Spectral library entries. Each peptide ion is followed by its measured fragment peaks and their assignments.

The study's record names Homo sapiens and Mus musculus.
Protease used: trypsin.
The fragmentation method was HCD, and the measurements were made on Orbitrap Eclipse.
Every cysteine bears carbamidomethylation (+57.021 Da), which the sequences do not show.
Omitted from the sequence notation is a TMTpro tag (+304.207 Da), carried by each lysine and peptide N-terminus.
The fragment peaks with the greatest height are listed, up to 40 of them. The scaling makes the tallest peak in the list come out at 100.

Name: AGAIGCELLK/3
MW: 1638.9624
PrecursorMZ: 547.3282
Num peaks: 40
120.081 6
181.477 19
199.071 8
218.059 9 int GC
230.170 11
232.177 4
233.180 10
256.093 4
290.080 6 int CE
305.214 22 intact tag
309.201 5
337.712 5
347.102 5 int GCE
376.252 12 b1
388.288 5
390.304 13
418.299 32
420.241 4
433.273 20 b2
434.257 4
451.320 100 y1
452.283 5
476.315 14 a3
504.310 100 b3
519.346 12
538.352 4
564.404 53 y2
589.399 8 a4
590.346 6
599.352 7
617.394 39 b4
647.405 5
674.415 35 b5
676.383 4
677.488 11 y3
743.437 18
806.450 5 a6
834.446 12 b6
935.492 5 a7
963.487 18 b7
ID confidence: firm

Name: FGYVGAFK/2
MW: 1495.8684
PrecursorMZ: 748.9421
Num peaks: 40
120.081 45 F immonium
136.076 27 Y immonium
175.119 25
179.170 13
181.476 100
230.170 52
232.177 19
233.180 52
305.215 86 intact tag
323.225 38
376.252 17
388.288 20
390.304 20
418.299 39
424.288 50 a1
427.735 13
428.236 22
451.320 91 y1
452.283 63 b1
489.336 15
509.305 57 b2
541.790 40
542.292 42
590.384 17
598.389 50 y2
644.373 60 a3
669.426 16 y3
672.368 84 b3
726.447 67 y4
743.442 23 a4
771.436 50 b4
825.515 32 y5
828.457 41 b5
871.500 16 a6
899.494 33 b6
1045.599 21 y7
1046.563 18 b7
1335.744 50
1339.751 18
1341.761 18
ID confidence: firm

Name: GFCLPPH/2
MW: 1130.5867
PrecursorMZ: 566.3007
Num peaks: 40
120.081 13 F immonium
136.076 3
156.077 83 y1
175.119 5
181.472 5
181.479 16
195.113 8 int PP
213.123 8
230.170 7
232.177 3
233.180 9
235.119 34 y2-H2O
253.129 61 y2
263.669 7
289.667 4
305.214 14 intact tag
335.171 4
335.673 5
350.182 47 y3
362.236 31 b1
376.287 3
404.283 7
418.298 5
434.257 5
451.320 18
481.309 13 a2
509.304 50 b2
526.331 16
550.388 5
563.299 3
578.326 41
641.340 36 a3
669.335 100 b3
678.326 3
691.409 8
732.420 3
754.423 18 a4
755.426 36
782.418 27 b4
783.421 51
ID confidence: firm